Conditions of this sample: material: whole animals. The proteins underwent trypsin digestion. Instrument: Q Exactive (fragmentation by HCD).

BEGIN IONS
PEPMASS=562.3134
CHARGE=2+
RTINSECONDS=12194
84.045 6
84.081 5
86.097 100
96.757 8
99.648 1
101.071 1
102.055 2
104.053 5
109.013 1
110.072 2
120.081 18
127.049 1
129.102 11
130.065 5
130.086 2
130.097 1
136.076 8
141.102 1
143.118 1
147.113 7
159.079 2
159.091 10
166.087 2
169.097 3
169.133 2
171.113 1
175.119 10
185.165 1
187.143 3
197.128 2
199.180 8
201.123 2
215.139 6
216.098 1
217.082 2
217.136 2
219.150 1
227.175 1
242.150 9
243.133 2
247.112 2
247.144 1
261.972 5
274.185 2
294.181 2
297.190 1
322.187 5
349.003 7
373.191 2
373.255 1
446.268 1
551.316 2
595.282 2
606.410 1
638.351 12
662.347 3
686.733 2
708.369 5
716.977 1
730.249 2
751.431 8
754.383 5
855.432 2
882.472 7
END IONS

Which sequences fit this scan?
AGIMLSGTFVK
Probability correct: 99%

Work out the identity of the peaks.
ion	m/z
y1	147.113
y5	551.316
y6	638.351
y7	751.431
y8	882.472
b3	242.150
b4	373.191
y1-H2O	129.102
y1-NH3	130.086
a2	101.071
internal GI-CO	143.118
internal GI	171.113
internal LS	201.123
internal FV-CO	219.150
internal FV	247.144
Imm-K-NH3	84.081
Imm-L/I	86.097
Imm-M	104.053
Imm-F	120.081

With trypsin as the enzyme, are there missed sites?
No site was missed.